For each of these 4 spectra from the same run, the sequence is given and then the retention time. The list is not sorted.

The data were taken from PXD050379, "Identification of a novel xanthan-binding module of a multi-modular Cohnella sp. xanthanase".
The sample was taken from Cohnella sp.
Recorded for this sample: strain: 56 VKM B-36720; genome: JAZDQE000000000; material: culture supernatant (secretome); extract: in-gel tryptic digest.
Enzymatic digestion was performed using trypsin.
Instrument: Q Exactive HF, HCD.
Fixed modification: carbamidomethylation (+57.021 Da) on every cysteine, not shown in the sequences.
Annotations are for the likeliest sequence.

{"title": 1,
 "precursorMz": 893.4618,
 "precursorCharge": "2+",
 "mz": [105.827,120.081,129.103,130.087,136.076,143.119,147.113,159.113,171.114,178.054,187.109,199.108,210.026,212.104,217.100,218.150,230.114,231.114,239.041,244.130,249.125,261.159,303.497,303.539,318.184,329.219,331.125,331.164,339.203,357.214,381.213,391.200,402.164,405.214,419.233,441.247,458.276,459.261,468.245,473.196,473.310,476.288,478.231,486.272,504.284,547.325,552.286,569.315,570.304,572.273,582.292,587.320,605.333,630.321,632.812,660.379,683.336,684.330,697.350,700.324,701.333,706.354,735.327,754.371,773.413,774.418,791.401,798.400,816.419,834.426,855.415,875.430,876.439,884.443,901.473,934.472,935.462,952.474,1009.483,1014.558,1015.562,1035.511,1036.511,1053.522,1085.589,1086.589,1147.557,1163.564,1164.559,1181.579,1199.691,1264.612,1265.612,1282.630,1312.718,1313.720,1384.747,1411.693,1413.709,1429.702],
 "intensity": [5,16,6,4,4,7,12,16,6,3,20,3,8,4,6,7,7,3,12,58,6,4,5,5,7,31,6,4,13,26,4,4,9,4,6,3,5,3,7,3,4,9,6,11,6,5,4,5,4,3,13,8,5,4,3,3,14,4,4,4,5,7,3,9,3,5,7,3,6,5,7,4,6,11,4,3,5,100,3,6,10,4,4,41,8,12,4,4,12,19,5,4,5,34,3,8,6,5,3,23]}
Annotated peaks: 120.081: immonium F, 129.103: y1-H2O, 130.087: y1-NH3, 136.076: immonium Y, 143.119: GL-CO internal, 147.113: y1, 159.113: a2, 171.114: GL internal, 187.109: b2, 199.108: TP internal, 212.104: TQ-H2O internal, 218.150: y2, 230.114: TQ internal, 231.114: FT-H2O internal, 244.130: b3, 249.125: FT internal, 261.159: LF internal, 318.184: GLF internal, 329.219: a4, 331.164: TQT internal, 339.203: b4-H2O, 357.214: b4, 381.213: y3, 419.233: GLFT internal, 468.245: y4, 476.288: a5, 478.231: FTQT internal, 486.272: b5-H2O, 504.284: b5, 582.292: y5, 587.320: b6-H2O, 605.333: b6, 632.812: y12-H2O++, 683.336: y6, 706.354: y13-H2O++, 754.371: y7, 791.401: y15-H2O++, 816.419: b8-H2O, 834.426: b8, 855.415: y8, 884.443: p-H2O++, 934.472: y9-H2O, 935.462: y9-NH3, 952.474: y9, 1035.511: y10-H2O, 1036.511: y10-NH3, 1053.522: y10, 1163.564: y11-H2O, 1164.559: y11-NH3, 1181.579: y11, 1264.612: y12-H2O, 1265.612: y12-NH3, 1282.630: y12, 1411.693: y13-H2O, 1429.702: y13
Sequences that fit:
#1 SVGLFTQTPTATNSYAK (almost certain)
Elution time: 47.4 minutes

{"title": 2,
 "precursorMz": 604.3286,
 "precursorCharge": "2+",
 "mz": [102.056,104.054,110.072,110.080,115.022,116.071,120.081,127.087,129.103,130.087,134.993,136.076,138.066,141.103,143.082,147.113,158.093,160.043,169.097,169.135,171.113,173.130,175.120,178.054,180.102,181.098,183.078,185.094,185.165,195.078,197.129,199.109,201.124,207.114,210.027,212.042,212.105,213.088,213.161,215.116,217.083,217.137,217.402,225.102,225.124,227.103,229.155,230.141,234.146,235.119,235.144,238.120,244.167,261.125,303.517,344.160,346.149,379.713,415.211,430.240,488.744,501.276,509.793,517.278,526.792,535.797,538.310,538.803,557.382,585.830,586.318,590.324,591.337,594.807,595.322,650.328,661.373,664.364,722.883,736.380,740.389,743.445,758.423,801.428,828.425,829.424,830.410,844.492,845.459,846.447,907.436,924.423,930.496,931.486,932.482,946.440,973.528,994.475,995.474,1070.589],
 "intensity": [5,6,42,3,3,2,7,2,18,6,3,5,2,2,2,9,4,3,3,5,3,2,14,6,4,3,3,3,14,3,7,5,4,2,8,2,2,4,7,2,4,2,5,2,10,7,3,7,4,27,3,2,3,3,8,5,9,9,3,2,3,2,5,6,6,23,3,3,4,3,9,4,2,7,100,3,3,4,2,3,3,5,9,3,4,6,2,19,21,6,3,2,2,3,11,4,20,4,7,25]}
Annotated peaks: 102.056: immonium E, 110.072: immonium H, 158.093: y1-NH3, 175.120: y1, 185.165: IV-CO internal, 199.109: PE-CO internal, 213.161: IV internal, 215.116: y2-NH3, 227.103: PE internal, 235.119: b2, 346.149: b3-H2O, 526.792: y10-H2O++, 535.797: y10++, 557.382: y5, 595.322: p-H2O++, 743.445: y7, 844.492: y8, 973.528: y9, 1070.589: y10
Sequences that fit:
#1 HPETGEIIVGR (almost certain)
Elution time: 34.4 minutes

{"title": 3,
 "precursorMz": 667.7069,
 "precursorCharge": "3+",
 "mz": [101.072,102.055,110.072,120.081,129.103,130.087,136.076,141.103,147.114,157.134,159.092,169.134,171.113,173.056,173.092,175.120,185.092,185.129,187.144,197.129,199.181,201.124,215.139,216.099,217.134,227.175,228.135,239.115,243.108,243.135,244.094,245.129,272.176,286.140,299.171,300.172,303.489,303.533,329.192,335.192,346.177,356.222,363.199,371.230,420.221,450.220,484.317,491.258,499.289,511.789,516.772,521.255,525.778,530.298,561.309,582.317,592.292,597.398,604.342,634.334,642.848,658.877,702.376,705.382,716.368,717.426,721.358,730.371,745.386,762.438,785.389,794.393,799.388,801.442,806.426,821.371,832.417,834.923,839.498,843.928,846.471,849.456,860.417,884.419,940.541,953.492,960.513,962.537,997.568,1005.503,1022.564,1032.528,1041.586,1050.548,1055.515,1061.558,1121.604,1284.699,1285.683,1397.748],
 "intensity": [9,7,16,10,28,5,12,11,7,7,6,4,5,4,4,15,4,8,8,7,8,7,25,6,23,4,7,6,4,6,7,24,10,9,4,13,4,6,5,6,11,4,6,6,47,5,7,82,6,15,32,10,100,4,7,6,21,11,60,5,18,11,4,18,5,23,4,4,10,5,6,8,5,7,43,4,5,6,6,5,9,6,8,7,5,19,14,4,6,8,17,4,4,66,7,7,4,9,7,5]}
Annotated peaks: 101.072: immonium Q, 102.055: immonium E, 175.120: y1, 245.129: y2-NH3, 346.177: y3-NH3, 356.222: b6++, 363.199: y3, 371.230: b3, 420.221: y4, 484.317: b4, 491.258: y5, 597.398: b5, 604.342: y6, 634.334: b11-NH3++, 642.848: b11++, 717.426: y7, 839.498: b7, 846.471: y8, 940.541: b8, 960.513: y9, 1041.586: b9, 1061.558: y10, 1397.748: b12
Sequences that fit:
#1 KIELLNQTTNELIAGTSR (almost certain)
Elution time: 51.4 minutes

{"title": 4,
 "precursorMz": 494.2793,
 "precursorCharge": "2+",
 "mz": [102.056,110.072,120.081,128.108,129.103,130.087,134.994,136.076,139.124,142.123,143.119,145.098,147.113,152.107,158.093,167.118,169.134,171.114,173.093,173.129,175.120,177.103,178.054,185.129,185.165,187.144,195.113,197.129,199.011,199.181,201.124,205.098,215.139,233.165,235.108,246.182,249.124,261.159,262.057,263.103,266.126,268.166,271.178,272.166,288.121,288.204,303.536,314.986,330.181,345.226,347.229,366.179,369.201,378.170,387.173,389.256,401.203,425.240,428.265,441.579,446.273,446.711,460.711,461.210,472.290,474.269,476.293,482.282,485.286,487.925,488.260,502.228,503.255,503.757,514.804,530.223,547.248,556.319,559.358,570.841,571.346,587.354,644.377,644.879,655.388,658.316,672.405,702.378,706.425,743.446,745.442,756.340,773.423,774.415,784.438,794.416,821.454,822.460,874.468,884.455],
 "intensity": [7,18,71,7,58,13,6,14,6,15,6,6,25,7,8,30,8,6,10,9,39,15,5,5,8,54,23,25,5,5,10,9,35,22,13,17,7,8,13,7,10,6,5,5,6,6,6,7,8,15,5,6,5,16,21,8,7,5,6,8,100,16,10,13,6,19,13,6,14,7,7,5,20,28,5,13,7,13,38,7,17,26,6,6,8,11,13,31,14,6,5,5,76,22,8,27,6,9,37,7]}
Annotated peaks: 102.056: immonium E, 158.093: y1-NH3, 175.120: y1, 187.144: a2, 197.129: b2-H2O, 215.139: b2, 268.166: b3-H2O, 271.178: y2-NH3, 288.121: TAD internal, 288.204: y2, 345.226: y3, 401.203: b4, 474.269: y4, 587.354: y5, 702.378: y6, 773.423: y7, 874.468: y8
Sequences that fit:
#1 LTADIEGIR (almost certain)
Elution time: 43.4 minutes